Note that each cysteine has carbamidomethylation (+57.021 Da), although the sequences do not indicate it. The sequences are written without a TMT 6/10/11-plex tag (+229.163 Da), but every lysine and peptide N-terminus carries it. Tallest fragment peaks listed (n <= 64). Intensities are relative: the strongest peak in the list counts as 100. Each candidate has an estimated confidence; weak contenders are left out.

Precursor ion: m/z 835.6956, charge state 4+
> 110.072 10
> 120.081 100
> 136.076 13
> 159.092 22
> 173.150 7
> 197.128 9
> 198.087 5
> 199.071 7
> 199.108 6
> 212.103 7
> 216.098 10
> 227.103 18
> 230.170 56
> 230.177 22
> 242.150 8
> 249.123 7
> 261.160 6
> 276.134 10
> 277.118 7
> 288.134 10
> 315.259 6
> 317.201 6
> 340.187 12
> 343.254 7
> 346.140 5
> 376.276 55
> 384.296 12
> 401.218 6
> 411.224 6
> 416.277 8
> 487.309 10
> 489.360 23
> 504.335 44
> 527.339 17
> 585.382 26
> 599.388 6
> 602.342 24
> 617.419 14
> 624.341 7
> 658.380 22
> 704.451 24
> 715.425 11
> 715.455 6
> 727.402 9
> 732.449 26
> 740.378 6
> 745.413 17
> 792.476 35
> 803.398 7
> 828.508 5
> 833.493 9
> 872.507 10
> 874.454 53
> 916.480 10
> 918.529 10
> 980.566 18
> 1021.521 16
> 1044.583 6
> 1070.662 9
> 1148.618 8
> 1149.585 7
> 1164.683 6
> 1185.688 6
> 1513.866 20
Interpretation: SPLMSEFQSQISSNPELAAIFESIQK (very strong)
Formula: C143[13C]8H241N33[15N]2O47S
Precursor error: +1.8 ppm
Cleavages seen: 14 of 25
From protein: Cullin-associated NEDD8-dissociated protein 1 (CAND1, Q86VP6)
Organism: Homo sapiens
Observed mass: 3338.753 Da
Order not shown by the fragments: P2-L3, S9-A18, A19-I20
Peak annotations: [(120.081, "F immonium"), (198.087, "QS-H2O internal"), (199.108, "PE-CO internal"), (212.103, "NP internal"), (216.098, "QS internal"), (227.103, "PE internal"), (230.170, "whole tag"), (242.150, "QI internal"), (249.123, "EF-CO internal"), (261.160, "IF internal"), (276.134, "FQ internal"), (277.118, "EF internal"), (317.201, "b1"), (340.187, "PEL internal"), (376.276, "y1"), (411.224, "PELA internal"), (487.309, "y2-NH3"), (504.335, "y2"), (527.339, "b3"), (617.419, "y3"), (658.380, "b4"), (704.451, "y4"), (727.402, "b5-H2O"), (745.413, "b5"), (833.493, "y5"), (874.454, "b6"), (980.566, "y6"), (1021.521, "b7"), (1149.585, "b8"), (1164.683, "y8")]

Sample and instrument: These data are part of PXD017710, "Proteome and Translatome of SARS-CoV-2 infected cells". Sample species: Homo sapiens. The sample: run type: fraction series; material: cells; fraction: 7. Proteolytic enzyme: trypsin. How were the spectra acquired? On Q Exactive HF, using HCD.